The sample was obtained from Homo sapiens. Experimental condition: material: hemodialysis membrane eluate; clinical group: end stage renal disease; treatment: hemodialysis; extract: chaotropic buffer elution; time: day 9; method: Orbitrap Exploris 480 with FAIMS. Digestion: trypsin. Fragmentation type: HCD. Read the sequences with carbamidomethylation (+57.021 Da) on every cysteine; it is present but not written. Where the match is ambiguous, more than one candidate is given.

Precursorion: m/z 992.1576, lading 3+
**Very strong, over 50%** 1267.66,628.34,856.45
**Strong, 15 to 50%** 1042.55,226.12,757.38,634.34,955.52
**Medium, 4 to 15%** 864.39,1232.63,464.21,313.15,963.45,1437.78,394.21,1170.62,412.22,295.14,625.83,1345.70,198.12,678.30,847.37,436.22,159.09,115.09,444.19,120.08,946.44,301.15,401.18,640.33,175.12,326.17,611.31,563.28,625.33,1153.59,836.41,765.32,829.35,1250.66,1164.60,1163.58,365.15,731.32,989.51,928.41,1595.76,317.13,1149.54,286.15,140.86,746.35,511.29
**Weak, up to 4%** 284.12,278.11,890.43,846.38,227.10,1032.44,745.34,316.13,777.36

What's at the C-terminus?
Residue: arginine (R).

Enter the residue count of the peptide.
Length: 25 residues.

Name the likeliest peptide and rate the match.
VSNYVDWVWEQMGLPQSVVEPQVER
Confidence in the match: confident, 99%

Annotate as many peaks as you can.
[(159.09, "imm. W"), (175.12, "y1"), (198.12, "internal PQ-CO"), (226.12, "internal PQ"), (227.10, "internal EP"), (278.11, "internal NY"), (284.12, "b3-NH3"), (286.15, "y2-H2O"), (295.14, "internal PQS-H2O"), (301.15, "b3"), (313.15, "internal PQS"), (316.13, "internal WE"), (317.13, "internal QMG"), (326.17, "internal VEP"), (365.15, "internal SNY"), (401.18, "internal VDW"), (412.22, "internal PQSV"), (436.22, "a4"), (444.19, "internal WEQ"), (464.21, "b4"), (511.29, "internal PQSVV"), (563.28, "b5"), (611.31, "y5-NH3"), (625.33, "y11-H2O++"), (625.83, "y11-NH3++"), (628.34, "y5"), (634.34, "y11++"), (640.33, "internal PQSVVE"), (678.30, "b6"), (757.38, "y6"), (846.38, "b7-H2O"), (847.37, "b7-NH3"), (856.45, "y7"), (864.39, "b7"), (946.44, "b8-NH3"), (955.52, "y8"), (963.45, "b8"), (1042.55, "y9"), (1149.54, "b9"), (1153.59, "y10-NH3"), (1170.62, "y10"), (1267.66, "y11"), (1437.78, "y13")]

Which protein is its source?
Isoform 2 of Mannan-binding lectin serine protease 1 (MASP1, P48740-2), residues 704 to 728.

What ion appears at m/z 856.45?
For m/z 856.45, the assignment is y7: the last 7 residues (VEPQVER), charge 1+.

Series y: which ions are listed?
y1, y5, y6, y7, y8, y9, y10, y11 and y13.